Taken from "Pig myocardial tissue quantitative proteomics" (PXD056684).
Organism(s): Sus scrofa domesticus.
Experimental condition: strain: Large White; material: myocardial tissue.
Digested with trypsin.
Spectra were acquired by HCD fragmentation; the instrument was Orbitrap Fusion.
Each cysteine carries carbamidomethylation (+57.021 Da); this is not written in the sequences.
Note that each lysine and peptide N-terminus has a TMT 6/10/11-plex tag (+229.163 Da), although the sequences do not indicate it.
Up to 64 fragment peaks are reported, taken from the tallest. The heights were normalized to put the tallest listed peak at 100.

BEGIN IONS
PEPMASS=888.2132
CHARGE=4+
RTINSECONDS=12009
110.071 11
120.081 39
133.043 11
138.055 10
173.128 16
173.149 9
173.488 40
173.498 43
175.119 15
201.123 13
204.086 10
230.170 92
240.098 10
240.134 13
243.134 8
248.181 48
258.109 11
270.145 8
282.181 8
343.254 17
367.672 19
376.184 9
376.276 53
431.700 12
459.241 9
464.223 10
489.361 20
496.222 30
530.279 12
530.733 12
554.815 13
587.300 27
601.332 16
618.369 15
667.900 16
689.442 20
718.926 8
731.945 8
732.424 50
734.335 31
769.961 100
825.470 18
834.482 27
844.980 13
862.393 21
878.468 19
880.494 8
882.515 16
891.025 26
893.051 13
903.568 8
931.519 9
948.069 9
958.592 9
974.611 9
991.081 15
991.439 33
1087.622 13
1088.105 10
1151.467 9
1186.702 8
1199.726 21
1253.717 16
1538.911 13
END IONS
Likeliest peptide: NDAGM[+15.9949]QECFATVSILEPAAIVEKPESIR, firm
Calculated mass: 3548.8261 Da; Precursor error: -0.7 ppm; Intensity explained: 44%; Backbone bonds with an ion: 15 of 27
Explained peaks: y1 (175.119), y5 (601.332), y6 (958.592), y8 (1186.702), y12 (1538.911), y12(2+) (769.961), y13(2+) (834.482), y14(2+) (891.025), y16(2+) (991.081), b2 (459.241), b3 (530.279), b4 (587.300), b5 (734.335), b6 (862.393), b7 (991.439), b8 (1151.467), y13-H2O(2+) (825.470), y14-NH3(2+) (882.515), int PAA (240.134), imm. F (120.081), imm. C(cam) (133.043), cleaved tag (230.170)